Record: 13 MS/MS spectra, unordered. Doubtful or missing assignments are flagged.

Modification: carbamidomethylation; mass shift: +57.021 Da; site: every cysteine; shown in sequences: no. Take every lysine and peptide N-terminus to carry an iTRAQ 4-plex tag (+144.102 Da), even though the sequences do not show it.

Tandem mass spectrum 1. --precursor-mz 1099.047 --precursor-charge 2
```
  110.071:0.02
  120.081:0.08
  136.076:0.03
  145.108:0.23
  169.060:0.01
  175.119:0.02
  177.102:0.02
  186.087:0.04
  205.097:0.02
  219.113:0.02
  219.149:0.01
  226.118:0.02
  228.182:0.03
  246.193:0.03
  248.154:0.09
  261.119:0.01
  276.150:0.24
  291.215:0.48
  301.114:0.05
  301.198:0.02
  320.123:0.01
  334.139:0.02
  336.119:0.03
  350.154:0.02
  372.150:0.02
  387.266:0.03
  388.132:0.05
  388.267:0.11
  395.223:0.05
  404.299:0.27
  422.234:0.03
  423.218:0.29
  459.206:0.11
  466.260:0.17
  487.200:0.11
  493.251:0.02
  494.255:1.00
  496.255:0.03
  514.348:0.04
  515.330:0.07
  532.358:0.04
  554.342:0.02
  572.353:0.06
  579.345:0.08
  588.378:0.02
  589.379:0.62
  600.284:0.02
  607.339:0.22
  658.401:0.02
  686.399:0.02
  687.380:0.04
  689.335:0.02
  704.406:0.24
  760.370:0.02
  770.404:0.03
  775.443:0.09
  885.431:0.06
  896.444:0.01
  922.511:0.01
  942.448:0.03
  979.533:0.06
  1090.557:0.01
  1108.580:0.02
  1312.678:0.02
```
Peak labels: y1 = 291.215, y2 = 404.299, y3 = 532.358, y4 = 589.379, y5 = 704.406, y6 = 775.443, y7 = 922.511, y8 = 979.533, y9 = 1108.580, b1 = 276.150, b2 = 423.218, b3 = 494.255, b4 = 607.339, b5 = 770.404, b6 = 885.431, b7 = 942.448, y3-H2O = 514.348, y3-NH3 = 515.330, y4-NH3 = 572.353, y5-NH3 = 687.380, y9-H2O = 1090.557, a1 = 248.154, a2 = 395.223, a3 = 466.260, a4 = 579.345, internal GF-CO = 177.102, internal GQ = 186.087, internal GF = 205.097, internal FA = 219.113, internal N[Deamidated]GQ = 301.114, internal DGF = 320.123, internal GFE = 334.139, internal YDG = 336.119, internal AN[Deamidated]GQ = 372.150, immonium F = 120.081, immonium Y = 136.076, cleaved tag = 145.108
Potential peptides:
  MFAIYDGFEGFAN[Deamidated]GQIK (confidence 99%)

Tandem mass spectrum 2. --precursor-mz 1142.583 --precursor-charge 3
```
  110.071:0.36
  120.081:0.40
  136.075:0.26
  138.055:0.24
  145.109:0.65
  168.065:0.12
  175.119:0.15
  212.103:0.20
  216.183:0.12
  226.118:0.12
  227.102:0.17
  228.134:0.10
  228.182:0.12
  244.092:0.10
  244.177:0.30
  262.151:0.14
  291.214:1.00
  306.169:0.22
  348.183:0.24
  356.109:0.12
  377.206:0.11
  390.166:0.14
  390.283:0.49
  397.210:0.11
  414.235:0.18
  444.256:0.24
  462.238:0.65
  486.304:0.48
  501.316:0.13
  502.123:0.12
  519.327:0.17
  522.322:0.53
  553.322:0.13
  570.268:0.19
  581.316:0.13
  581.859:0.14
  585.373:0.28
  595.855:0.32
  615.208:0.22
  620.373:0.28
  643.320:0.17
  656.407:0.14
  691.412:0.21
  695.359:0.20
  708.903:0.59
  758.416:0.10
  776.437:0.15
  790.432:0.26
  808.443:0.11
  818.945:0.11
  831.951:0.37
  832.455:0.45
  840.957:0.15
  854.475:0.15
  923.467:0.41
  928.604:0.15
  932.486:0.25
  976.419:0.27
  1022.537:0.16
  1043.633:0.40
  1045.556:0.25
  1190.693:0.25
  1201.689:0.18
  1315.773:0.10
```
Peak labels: y1 = 291.214, y2 = 390.283, y3 = 519.327, y4 = 620.373, y5 = 691.412, y6 = 854.475, b1 = 244.177, b3 = 486.304, b4 = 585.373, b5 = 656.407, b6 = 928.604, b7 = 1043.633, b7^2 = 522.322, b8 = 1190.693, b8^2 = 595.855, b10^2 = 708.903, b11^2 = 790.432, b12^2 = 840.957, y3-H2O = 501.316, b12-H2O^2 = 831.951, b12-NH3^2 = 832.455, a1 = 216.183, internal PE = 227.102, internal PEY = 390.166, immonium F = 120.081, immonium Y = 136.075, cleaved tag = 145.109
Potential peptides:
  VLEVAKDFPEYTFAIADEEDYATEVK with an M+1 precursor (confidence 99%)

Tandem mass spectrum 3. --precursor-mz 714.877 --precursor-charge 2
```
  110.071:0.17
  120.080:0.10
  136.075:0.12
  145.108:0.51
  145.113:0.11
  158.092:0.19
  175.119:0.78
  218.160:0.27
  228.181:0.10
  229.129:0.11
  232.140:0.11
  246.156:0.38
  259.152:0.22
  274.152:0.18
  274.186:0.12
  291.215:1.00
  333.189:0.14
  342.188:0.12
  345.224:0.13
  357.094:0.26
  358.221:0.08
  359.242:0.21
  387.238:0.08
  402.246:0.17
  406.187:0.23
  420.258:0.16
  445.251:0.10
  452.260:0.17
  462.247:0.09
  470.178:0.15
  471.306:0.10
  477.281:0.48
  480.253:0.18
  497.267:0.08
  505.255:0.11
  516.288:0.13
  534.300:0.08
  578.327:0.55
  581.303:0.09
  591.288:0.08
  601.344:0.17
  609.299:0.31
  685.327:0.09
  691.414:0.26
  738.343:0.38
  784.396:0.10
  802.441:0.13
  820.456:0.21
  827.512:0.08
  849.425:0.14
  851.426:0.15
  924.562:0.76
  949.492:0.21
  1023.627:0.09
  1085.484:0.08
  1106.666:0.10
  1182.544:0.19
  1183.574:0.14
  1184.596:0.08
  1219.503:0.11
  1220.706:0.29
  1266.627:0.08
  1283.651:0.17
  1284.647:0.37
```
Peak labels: y1 = 291.215, y2 = 420.258, y3 = 477.281, y4 = 578.327, y5 = 691.414, y6 = 820.456, y7 = 949.492, b1 = 246.156, b2 = 333.189, b3 = 480.253, b4 = 609.299, b5 = 738.343, b6 = 851.426, y1-NH3 = 274.186, y2-H2O = 402.246, y6-H2O = 802.441, b3-H2O = 462.247, b4-H2O = 591.288, a1 = 218.160, a3 = 452.260, a4 = 581.303, immonium F = 120.080, cleaved tag = 145.108
Potential peptides:
  TSFEELTGEK (confidence 99%)

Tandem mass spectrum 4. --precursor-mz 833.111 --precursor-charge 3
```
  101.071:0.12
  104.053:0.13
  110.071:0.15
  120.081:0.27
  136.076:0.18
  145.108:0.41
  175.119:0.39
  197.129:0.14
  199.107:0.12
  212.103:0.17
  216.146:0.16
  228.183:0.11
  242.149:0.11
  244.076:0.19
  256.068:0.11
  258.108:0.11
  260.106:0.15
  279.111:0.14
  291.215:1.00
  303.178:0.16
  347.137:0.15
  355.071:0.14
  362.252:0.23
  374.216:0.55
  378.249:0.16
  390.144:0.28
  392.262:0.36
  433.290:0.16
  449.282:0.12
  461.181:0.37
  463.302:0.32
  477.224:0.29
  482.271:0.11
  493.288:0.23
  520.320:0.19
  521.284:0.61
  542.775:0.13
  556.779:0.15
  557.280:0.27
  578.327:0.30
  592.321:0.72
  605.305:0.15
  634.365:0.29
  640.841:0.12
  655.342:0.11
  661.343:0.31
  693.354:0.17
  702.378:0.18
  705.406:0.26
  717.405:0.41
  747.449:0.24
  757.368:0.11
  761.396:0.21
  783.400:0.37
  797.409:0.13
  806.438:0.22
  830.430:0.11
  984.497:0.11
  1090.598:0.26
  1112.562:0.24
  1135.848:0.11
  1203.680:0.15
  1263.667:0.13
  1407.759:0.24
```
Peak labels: y1 = 291.215, y2 = 392.262, y3 = 463.302, y4 = 578.327, y5 = 693.354, y6 = 806.438, y9 = 1090.598, y20^3 = 761.396, b1 = 216.146, b2 = 303.178, b3 = 374.216, b4 = 521.284, b5 = 592.321, b6 = 705.406, b8 = 984.497, a4 = 493.288, internal PV = 197.129, internal LQ = 242.149, immonium Q = 101.071, immonium F = 120.081, cleaved tag = 145.108
Potential peptides:
  ASAFALQEQPVVNAVIDDATK + a sodium ion in place of a proton (+21.982 Da) (site open) (confidence 90%)

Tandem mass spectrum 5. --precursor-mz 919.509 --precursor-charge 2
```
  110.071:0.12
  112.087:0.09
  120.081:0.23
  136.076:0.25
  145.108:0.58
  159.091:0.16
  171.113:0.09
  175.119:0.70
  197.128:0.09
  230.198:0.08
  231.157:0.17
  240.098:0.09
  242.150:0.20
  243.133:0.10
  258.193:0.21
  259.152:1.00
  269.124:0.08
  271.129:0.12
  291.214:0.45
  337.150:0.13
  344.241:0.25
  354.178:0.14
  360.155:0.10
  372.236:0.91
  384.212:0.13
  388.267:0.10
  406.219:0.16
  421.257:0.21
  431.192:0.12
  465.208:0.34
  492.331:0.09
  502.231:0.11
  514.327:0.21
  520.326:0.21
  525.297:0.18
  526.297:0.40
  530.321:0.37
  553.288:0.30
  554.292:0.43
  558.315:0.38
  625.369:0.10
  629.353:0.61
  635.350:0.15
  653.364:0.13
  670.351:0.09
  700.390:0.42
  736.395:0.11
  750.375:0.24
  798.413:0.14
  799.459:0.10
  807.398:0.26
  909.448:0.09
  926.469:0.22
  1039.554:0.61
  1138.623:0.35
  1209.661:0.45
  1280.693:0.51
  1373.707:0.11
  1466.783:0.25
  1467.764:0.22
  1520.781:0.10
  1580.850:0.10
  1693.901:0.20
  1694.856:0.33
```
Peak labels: y1 = 175.119, y6 = 670.351, y7 = 798.413, y8 = 926.469, y9 = 1039.554, y10 = 1138.623, y11 = 1209.661, y12 = 1280.693, y13 = 1466.783, b1 = 259.152, b2 = 372.236, b3 = 558.315, b4 = 629.353, b5 = 700.390, b6 = 799.459, y8-NH3 = 909.448, a1 = 231.157, a2 = 344.241, a3 = 530.321, internal AV = 171.113, internal LQ = 242.150, internal LE = 243.133, immonium R-NH3 = 112.087, immonium W = 159.091, cleaved tag = 145.108
Potential peptides:
  NLWAAVLQQN[Ammonia-loss]GVLER (confidence 45%)
  NLWAAVLQQ[Ammonia-loss]NGVLER (confidence 10%)
  NLWAAVLQ[Ammonia-loss]QNGVLER (confidence 10%)

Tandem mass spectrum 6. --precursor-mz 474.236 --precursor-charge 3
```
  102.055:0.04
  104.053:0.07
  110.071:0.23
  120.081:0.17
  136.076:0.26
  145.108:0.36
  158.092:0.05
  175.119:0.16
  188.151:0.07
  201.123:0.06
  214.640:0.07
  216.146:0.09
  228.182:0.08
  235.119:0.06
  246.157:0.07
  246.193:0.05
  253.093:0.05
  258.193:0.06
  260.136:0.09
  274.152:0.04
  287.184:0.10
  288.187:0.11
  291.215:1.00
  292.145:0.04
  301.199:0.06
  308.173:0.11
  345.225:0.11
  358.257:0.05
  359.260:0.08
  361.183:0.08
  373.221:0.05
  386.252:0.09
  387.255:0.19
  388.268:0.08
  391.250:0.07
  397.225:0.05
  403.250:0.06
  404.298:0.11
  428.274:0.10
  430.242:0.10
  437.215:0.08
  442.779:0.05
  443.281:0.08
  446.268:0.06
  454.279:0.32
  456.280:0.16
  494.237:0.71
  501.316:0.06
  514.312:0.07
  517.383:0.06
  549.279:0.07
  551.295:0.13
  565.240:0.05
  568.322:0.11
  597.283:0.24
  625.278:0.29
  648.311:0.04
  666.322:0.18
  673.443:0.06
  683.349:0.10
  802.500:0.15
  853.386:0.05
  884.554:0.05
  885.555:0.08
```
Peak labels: y1 = 291.215, y2 = 454.279, y3 = 568.322, y4 = 683.349, b1 = 308.173, b2 = 437.215, b3 = 494.237, b4 = 625.278, b6 = 853.386, y3-NH3 = 551.295, y4-NH3 = 666.322, a4 = 597.283, immonium E = 102.055, immonium M = 104.053, immonium Y = 136.076, cleaved tag = 145.108
Potential peptides:
  YEGMIDNYK (confidence 99%)

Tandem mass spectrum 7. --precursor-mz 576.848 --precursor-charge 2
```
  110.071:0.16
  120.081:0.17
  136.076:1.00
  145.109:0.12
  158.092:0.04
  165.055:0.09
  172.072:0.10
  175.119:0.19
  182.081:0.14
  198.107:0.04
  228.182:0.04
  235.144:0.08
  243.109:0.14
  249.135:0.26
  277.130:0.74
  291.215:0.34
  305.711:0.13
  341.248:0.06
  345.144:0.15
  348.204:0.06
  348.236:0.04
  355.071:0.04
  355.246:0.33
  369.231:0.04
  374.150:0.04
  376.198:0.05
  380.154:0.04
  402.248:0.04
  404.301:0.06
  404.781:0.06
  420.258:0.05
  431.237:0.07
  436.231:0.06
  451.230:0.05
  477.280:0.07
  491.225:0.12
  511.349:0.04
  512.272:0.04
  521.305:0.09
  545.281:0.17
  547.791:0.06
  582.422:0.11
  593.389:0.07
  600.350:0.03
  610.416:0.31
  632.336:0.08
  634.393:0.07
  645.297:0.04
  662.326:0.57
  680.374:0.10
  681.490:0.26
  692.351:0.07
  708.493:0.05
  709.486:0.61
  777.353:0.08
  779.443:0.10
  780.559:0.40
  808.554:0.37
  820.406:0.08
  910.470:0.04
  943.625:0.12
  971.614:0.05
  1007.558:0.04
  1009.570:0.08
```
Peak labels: y1 = 182.081, y2 = 345.144, b3 = 511.349, b4 = 610.416, b4^2 = 305.711, b5 = 709.486, b5^2 = 355.246, b6 = 808.554, b6^2 = 404.781, b7 = 971.614, b4-NH3 = 593.389, a4 = 582.422, a5 = 681.490, a6 = 780.559, a7 = 943.625, immonium Y = 136.076, cleaved tag = 145.109
Potential peptides:
  RPLVVVYY (confidence 90%)

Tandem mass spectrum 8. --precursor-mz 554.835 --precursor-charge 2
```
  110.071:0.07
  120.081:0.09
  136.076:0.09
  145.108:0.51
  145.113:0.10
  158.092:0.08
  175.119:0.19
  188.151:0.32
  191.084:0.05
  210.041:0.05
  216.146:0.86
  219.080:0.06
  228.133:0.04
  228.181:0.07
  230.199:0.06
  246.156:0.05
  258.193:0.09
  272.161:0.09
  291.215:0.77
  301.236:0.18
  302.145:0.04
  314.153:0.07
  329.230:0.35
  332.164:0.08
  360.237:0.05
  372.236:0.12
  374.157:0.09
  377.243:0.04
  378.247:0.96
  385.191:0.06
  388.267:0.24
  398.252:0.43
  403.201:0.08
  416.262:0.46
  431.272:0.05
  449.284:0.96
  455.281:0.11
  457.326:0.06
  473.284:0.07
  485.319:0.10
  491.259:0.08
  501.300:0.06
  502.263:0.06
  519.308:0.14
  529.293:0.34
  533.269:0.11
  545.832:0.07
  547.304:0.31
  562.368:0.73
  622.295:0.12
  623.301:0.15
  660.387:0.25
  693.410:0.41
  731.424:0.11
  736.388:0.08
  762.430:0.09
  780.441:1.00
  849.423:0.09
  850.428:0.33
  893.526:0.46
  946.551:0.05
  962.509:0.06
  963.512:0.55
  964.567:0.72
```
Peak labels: y1 = 291.215, y2 = 378.247, y3 = 449.284, y4 = 562.368, y5 = 693.410, y6 = 780.441, y7 = 893.526, b1 = 216.146, b2 = 329.230, b3 = 416.262, b4 = 547.304, b5 = 660.387, b6 = 731.424, y2-H2O = 360.237, y3-H2O = 431.272, y6-H2O = 762.430, b3-H2O = 398.252, b4-H2O = 529.293, a1 = 188.151, a2 = 301.236, a3 = 388.267, a4 = 519.308, p-H2O^2 = 545.832, internal SM-CO = 191.084, internal SM = 219.080, internal LAS = 272.161, internal ISM-H2O = 314.153, internal ISM = 332.164, internal SMLA = 403.201, cleaved tag = 145.108
Potential peptides:
  AISMLASK (confidence 99%)

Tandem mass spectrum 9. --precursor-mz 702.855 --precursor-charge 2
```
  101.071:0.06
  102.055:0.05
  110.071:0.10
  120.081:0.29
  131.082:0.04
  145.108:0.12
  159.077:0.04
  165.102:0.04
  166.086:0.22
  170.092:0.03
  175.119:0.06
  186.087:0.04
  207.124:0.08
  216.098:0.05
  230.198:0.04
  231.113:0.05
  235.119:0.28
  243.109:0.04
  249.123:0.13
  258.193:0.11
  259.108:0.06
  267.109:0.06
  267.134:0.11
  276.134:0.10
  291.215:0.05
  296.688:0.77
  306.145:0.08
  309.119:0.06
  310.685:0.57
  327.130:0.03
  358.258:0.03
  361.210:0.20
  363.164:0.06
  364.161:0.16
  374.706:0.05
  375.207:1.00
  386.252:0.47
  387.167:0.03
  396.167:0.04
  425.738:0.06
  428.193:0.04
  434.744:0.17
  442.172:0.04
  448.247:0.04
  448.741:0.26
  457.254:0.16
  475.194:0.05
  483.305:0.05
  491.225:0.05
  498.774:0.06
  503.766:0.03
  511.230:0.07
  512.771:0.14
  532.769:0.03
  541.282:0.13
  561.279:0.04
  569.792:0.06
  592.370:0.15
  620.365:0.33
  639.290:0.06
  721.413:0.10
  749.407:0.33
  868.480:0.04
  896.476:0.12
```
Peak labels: y1 = 166.086, y2 = 267.134, b1 = 258.193, b2 = 386.252, b3 = 483.305, b4 = 620.365, b5 = 749.407, b5^2 = 375.207, b6 = 896.476, b6^2 = 448.741, b7^2 = 512.771, b8^2 = 541.282, b9^2 = 569.792, y2-H2O = 249.123, y3-H2O = 306.145, y4-H2O = 363.164, y5-H2O = 491.225, b7-H2O^2 = 503.766, b8-NH3^2 = 532.769, b9-NH3^2 = 561.279, a1 = 230.198, a2 = 358.258, a4 = 592.370, a5 = 721.413, a6 = 868.480, internal GT-CO = 131.082, internal GT = 159.077, internal QG = 186.087, internal PH-CO = 207.124, internal GGT = 216.098, internal PH = 235.119, internal QGG = 243.109, internal HE = 267.109, internal FQ = 276.134, internal PHE = 364.161, internal PHEF = 511.230, internal PHEFQ = 639.290, immonium Q = 101.071, immonium E = 102.055, immonium H = 110.071, immonium F = 120.081, cleaved tag = 145.108
Potential peptides:
  LQPHEFQGGTF (confidence 99%)

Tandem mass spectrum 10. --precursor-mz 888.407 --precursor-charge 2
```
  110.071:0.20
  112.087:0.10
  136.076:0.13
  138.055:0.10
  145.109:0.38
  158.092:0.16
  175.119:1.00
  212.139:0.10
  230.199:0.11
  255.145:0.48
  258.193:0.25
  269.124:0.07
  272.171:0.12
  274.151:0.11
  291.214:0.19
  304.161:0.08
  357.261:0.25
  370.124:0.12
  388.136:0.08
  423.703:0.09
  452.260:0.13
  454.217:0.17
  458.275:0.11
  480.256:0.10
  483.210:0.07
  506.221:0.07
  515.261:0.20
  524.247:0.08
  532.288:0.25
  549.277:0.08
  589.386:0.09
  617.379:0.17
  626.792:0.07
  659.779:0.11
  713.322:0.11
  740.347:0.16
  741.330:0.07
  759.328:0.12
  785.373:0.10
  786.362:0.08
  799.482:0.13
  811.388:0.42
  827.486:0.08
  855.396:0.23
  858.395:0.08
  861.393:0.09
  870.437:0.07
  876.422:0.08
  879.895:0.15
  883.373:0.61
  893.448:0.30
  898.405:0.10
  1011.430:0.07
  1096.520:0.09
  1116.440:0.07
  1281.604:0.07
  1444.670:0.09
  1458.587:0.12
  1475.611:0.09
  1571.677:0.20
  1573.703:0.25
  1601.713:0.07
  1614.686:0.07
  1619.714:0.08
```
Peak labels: y1 = 175.119, y2 = 304.161, y4 = 524.247, y7 = 893.448, b1 = 258.193, b3 = 480.256, b6 = 883.373, b7 = 1011.430, b12 = 1601.713, y1-NH3 = 158.092, y7-NH3 = 876.422, a1 = 230.199, a3 = 452.260, a12 = 1573.703, p-NH3^2 = 879.895, immonium R-NH3 = 112.087, immonium Y = 136.076, cleaved tag = 145.109
Potential peptides:
  LAECQDQLQGYER and a sodium ion in place of a proton (+21.982 Da), position not fixed by the fragments (confidence 90%)

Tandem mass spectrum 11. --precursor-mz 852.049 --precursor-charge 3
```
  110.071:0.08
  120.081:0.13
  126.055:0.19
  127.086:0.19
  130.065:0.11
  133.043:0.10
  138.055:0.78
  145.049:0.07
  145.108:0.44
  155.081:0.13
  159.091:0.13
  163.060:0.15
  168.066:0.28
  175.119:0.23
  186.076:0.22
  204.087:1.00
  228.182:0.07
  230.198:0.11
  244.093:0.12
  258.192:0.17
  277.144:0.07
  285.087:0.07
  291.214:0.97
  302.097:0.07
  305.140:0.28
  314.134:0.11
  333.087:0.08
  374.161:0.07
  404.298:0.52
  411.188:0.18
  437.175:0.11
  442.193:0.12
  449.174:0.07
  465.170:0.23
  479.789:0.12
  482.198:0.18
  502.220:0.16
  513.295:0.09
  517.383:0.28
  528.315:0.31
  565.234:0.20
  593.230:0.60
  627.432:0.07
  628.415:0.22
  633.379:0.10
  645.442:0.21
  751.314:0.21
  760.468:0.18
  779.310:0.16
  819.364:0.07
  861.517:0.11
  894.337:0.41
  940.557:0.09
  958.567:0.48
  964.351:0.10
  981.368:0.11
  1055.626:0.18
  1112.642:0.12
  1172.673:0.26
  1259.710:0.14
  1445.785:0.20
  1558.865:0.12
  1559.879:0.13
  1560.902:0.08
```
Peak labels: y1 = 291.214, y2 = 404.298, y3 = 517.383, y4 = 645.442, y5 = 760.468, y6 = 861.517, y7 = 958.567, y7^2 = 479.789, y8 = 1055.626, y8^2 = 528.315, y9 = 1112.642, b1 = 305.140, b2 = 465.170, b3 = 593.230, b4 = 779.310, b5 = 894.337, b6 = 981.368, y4-H2O = 627.432, y4-NH3 = 628.415, y7-H2O = 940.557, a1 = 277.144, a2 = 437.175, a3 = 565.234, a4 = 751.314, internal GP-CO = 127.086, internal GP = 155.081, internal DQ = 244.093, internal N[Deamidated]GE = 302.097, internal PTD = 314.134, internal CN[Deamidated]G = 333.087, internal PPTD = 411.188, internal PTDQ = 442.193, immonium C(cam) = 133.043, immonium W = 159.091, cleaved tag = 145.108
Potential peptides:
  CCQWDSCN[Deamidated]GEGPPTDQLLK (confidence 65%)
  CCQWDSCNGEGPPTDQLLK with an M+1 precursor (confidence 25%)

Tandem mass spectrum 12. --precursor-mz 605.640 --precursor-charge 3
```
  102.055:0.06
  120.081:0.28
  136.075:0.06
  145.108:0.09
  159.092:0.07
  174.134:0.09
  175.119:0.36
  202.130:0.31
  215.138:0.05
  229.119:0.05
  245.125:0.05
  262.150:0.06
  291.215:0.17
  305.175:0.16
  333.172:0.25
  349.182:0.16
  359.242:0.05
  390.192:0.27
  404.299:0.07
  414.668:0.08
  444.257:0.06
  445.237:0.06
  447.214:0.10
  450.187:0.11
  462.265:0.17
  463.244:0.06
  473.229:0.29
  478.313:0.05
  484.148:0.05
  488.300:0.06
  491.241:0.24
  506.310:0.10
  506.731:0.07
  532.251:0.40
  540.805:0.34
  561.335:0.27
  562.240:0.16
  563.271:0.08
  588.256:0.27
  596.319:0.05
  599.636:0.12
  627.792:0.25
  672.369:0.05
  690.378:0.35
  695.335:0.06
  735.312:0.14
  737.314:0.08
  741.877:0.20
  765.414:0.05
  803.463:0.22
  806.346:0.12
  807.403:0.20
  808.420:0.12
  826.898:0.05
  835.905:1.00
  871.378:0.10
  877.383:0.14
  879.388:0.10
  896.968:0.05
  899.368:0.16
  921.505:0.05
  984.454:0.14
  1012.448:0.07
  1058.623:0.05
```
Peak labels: no assignments
Potential peptides: no confident match

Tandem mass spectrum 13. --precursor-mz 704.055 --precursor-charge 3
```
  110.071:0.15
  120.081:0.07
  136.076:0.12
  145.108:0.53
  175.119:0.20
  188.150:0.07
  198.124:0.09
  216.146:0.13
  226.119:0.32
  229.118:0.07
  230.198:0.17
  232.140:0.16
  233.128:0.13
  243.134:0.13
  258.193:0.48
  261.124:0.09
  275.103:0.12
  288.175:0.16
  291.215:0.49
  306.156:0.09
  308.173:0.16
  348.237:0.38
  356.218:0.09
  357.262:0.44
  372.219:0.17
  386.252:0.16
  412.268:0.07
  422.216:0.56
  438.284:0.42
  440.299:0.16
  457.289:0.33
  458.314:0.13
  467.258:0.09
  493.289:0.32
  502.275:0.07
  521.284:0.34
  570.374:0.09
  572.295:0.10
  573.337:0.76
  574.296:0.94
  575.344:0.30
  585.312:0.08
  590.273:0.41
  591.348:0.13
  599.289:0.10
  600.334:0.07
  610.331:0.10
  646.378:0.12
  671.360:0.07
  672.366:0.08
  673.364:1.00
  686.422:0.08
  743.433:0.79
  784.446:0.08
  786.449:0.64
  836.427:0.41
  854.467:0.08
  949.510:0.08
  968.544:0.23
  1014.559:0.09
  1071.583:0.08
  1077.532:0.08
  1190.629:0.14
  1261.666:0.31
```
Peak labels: y1 = 291.215, y2 = 438.284, y3 = 575.344, y3^2 = 288.175, y4 = 646.378, y5 = 743.433, y5^2 = 372.219, y7 = 968.544, b5 = 574.296, b6 = 673.364, b7 = 786.449, b9 = 1014.559, b10 = 1071.583, y6-NH3 = 854.467, internal GAP = 226.119, internal PAH = 306.156, immonium H = 110.071, immonium F = 120.081, cleaved tag = 145.108
Potential peptides:
  GLSGDVLIN[Deamidated]GAPQPAHFK (confidence 95%)

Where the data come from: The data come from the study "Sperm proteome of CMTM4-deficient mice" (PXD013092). The sample was prepared from Mus musculus. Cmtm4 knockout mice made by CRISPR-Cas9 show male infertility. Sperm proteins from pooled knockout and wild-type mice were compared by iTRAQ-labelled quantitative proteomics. Recorded for this sample: material: sperm; itraq mix: Cmtm4 knockout and wild type. Protein cleavage by trypsin. Instrument for these spectra: Q Exactive.